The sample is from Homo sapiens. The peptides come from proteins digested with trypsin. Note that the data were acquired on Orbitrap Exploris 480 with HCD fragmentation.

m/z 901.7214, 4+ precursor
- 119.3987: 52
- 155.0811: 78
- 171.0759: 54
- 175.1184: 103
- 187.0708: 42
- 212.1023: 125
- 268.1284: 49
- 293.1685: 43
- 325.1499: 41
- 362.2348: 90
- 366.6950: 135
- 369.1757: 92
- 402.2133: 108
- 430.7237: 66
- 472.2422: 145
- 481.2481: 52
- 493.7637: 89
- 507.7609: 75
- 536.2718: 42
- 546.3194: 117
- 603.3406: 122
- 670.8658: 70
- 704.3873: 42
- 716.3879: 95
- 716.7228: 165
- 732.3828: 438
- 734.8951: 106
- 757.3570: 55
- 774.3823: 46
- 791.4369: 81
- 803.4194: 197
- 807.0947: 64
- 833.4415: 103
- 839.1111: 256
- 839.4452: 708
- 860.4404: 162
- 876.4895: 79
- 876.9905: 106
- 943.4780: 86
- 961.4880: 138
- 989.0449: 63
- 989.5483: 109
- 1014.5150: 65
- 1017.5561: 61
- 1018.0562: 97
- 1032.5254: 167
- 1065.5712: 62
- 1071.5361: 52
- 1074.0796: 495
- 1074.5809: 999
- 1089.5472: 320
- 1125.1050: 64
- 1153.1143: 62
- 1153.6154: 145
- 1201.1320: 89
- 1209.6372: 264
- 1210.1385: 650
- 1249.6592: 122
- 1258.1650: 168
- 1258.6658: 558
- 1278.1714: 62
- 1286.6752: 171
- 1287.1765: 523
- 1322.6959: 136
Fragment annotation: 175.1184 y1 +R, 774.3823 y7, 670.8658 y13²⁺, 734.8951 y15²⁺ +GA, 791.4369 y16²⁺ +L, 876.4895 y18²⁺ +GL, 989.0449 y20²⁺ +PQ, 1017.5561 y21²⁺ +G, 1074.0796 y22²⁺ +P[+15.9949], 716.3879 y22³⁺, 1153.1143 y24²⁺ +GT, 1209.6372 y25²⁺ +P[+15.9949], 1258.1650 y26²⁺ +P, 839.1111 y26³⁺, 1286.6752 y27²⁺ +G, 362.2348 b1 +[+304.2071]-G, 546.3194 b3 +PS, 603.3406 b4 +G, 732.3828 b5 +E, 803.4194 b6 +A, 860.4404 b7 +G, 961.4880 b8 +T, 1032.5254 b9 +A, 1089.5472 b10 +G, 757.3570 y7-NH3, 1065.5712 y22-NH3²⁺, 1201.1320 y25-NH3²⁺, 1249.6592 y26-NH3²⁺, 1278.1714 y27-NH3²⁺, 943.4780 b8-H2O, 1014.5150 b9-H2O, 1071.5361 b10-H2O, 704.3873 a5, 155.0811 int(GP), 171.0759 int(P[+15.9949]G), 187.0708 int(GE), 268.1284 int(GPP[+15.9949]), 325.1499 int(GPP[+15.9949]G), 369.1757 int(PP[+15.9949]GT), 716.7228 y22³⁺ isotope, 839.4452 y26³⁺ isotope, 876.9905 y18²⁺ isotope, 989.5483 y20²⁺ isotope, 1018.0562 y21²⁺ isotope, 1074.5809 y22²⁺ isotope, 1153.6154 y24²⁺ isotope, 1210.1385 y25²⁺ isotope
Peptide call: [+304.2071]-GPSGEAGTAGPP[+15.9949]GTP[+15.9949]GPQGLLGAP[+15.9949]GILGLP[+15.9949]GSRGER
Confidence: 70%
Could also be: none